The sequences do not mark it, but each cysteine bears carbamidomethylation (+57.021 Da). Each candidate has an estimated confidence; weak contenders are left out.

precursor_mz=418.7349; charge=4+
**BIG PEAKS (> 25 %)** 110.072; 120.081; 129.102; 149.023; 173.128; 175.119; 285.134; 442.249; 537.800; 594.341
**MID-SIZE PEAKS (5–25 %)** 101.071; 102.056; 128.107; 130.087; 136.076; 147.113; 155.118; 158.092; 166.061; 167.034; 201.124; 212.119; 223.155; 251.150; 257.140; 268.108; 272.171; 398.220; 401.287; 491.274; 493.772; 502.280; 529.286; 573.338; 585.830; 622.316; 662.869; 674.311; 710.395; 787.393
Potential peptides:
1. TVFHLAHRHGDILR (secure)
Chemical formula: C75H118N26O18; Calculated monoisotopic mass: 1670.9117 Da; Mass error: -0.7 ppm; Matched intensity: 65%; Bonds covered: 9 of 13; From protein: Golgi-specific brefeldin A-resistance guanine nucleotide exchange factor 1 (GBF1, Q92538); Location: 1012-1025; Taxon: Homo sapiens; Precursor neutral mass: 1670.910 Da; Order not shown by the fragments: T1-V2, H7-R8, G10-D11
Peak annotations:
* 173.13 = a(2)
* 110.07 = imm(H)
* 594.34 = y(10)^2+
* 285.13 = int(FH)
* 537.80 = y(9)^2+
* 175.12 = y(1)
* 442.25 = y(11)^3+
* 120.08 = imm(F)
* 401.29 = y(3)
* 257.14 = int(FH-28)
* 710.40 = y(6)
* 201.12 = b(2)
* 251.15 = int(HL)
* 662.87 = y(11)^2+
* 502.28 = y(8)^2+
* 223.16 = int(HL-28)
* 585.83 = y(10)-17^2+
* 398.22 = int(FHL)
* 573.34 = y(5)
* 491.27 = y(12)^3+
* 493.77 = y(8)-17^2+
* 529.29 = y(9)-17^2+
* 158.09 = y(1)-17

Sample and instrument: The material is from Homo sapiens. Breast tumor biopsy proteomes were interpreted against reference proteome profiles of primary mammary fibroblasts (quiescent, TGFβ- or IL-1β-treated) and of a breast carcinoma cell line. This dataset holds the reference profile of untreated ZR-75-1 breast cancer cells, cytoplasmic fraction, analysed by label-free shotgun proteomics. Experimental condition: strain: ZR-75-1; material: cultured breast cancer cells; health: breast carcinoma cell line; method: label-free LC-MS/MS, Q Exactive. Digestion enzyme: trypsin. Precursors were fragmented using HCD.